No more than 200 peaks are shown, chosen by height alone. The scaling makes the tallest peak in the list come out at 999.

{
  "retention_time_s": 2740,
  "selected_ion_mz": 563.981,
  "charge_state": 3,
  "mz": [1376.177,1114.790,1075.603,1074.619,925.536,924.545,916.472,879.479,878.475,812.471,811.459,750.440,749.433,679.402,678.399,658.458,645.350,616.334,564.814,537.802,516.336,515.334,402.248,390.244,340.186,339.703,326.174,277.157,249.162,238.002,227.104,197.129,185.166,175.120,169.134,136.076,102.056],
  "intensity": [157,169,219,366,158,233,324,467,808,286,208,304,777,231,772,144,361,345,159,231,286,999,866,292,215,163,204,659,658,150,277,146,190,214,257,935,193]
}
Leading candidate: YLLPEPVEAYILNR [0.99]
Chemical formula: C80H124N18O22; Monoisotopic mass: 1688.9138 Da; Matched intensity: 80%; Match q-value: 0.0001; Neutral mass: 1688.921 Da; Residues whose order the peaks leave open: Y1-L2, P4-E5, P6-V7, L12-N13
Peak assignments:
immonium E	102.056
immonium Y	136.076
int PV-CO	169.134
y1	175.120
int PV	197.129
int PE	227.104
a2	249.162
b2	277.157
int EPV	326.174
y5^2+	339.703
b3	390.244
y3	402.248
y4	515.334
y4 13C	516.336
y9^2+	537.802
b5	616.334
y5	678.399
y5 13C	679.402
y6	749.433
y6 13C	750.440
b7	812.471
y7	878.475
y7 13C	879.479
y9	1074.619

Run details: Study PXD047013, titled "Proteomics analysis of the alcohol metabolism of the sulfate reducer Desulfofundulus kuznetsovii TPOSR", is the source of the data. Species sampled: Desulfofundulus sp. TPOSR. The sample: strain: TPOSR (DSM 110707); genome: GCF_011393055.1; material: cells; treatment: lactate (20 mM) as electron donor; time: mid-exponential phase. Peptides were produced with trypsin as the protease. MS/MS on Orbitrap Exploris 480, fragmentation by HCD.